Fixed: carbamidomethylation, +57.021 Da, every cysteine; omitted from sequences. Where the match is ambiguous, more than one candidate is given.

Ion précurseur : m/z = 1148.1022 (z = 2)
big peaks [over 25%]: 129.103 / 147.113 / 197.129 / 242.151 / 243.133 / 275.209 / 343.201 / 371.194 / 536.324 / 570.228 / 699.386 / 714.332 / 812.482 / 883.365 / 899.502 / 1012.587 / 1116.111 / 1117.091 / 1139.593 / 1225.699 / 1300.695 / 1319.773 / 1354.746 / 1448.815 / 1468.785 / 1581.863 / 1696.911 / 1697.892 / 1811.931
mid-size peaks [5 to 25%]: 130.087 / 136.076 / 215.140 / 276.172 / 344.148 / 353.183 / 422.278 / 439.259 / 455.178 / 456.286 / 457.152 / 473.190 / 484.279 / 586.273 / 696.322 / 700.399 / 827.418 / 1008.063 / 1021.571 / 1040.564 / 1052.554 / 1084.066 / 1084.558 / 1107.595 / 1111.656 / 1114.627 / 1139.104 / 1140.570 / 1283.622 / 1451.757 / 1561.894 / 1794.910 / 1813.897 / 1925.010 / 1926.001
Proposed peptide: TDLEM[Oxidation]QIEGLKEELAYLRK (0.85) / anything else (0.15)
Modifications: oxidation on M5
Elemental formula: C100H167N25O34S
Monoisotopic mass: 2294.1828 Da
Precursor error: +3.1 ppm
Protein: Keratin, type I cytoskeletal 16 (KRT16, P08779)
Taxon: Homo sapiens
Precursor neutral mass: 2294.190 Da
Matched peaks:
129.103 y1-H2O
130.087 y1-NH3
136.076 immonium Y
147.113 y1
1021.571 y8
1139.104 prec-H2O++
1139.593 prec-NH3++
1319.773 y11
1448.815 y12
1561.894 y13

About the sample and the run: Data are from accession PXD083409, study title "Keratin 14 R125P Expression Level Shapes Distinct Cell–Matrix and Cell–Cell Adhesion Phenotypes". The specimen is from Homo sapiens. Conditions of this sample: material: integrin adhesion complexes from keratinocytes; time: 72 h culture; extract: DTBP-crosslinked integrin adhesion complex isolation, in-gel trypsin digestion. Protease used: trypsin. Acquisition was done on Q Exactive HF.